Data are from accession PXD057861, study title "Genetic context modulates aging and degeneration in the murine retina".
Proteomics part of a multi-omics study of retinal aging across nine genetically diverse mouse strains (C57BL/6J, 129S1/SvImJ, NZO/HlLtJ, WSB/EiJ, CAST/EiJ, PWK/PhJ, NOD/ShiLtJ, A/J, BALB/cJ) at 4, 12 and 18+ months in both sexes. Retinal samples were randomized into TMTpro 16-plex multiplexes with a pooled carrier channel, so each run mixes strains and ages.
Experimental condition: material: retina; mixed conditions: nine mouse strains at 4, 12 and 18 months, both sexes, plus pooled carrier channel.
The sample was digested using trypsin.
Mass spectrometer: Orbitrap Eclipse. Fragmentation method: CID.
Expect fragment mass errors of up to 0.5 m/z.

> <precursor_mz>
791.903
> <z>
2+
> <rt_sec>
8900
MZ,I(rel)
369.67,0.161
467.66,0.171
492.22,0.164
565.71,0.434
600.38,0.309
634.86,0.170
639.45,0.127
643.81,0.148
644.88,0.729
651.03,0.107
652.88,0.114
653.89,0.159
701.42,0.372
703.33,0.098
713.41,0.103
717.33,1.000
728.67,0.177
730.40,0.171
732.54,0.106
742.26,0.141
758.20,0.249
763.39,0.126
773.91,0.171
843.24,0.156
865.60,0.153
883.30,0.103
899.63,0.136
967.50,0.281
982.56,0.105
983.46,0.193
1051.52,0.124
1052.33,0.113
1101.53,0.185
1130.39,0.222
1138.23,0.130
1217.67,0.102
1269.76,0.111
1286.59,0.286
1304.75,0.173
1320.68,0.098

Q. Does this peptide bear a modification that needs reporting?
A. Yes; a TMTpro tag on the N-terminus.

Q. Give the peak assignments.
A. 600.38 y(5), 713.41 y(6), 983.46 b(6), 1130.39 b(7), 1217.67 b(8), 1304.75 b(9), 982.56 y(9)-H2O, 1286.59 b(9)-H2O

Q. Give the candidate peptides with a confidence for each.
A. [TMTpro]-YDEGTLFSSFL
Reliability: very high
Alternative assignments: none in contention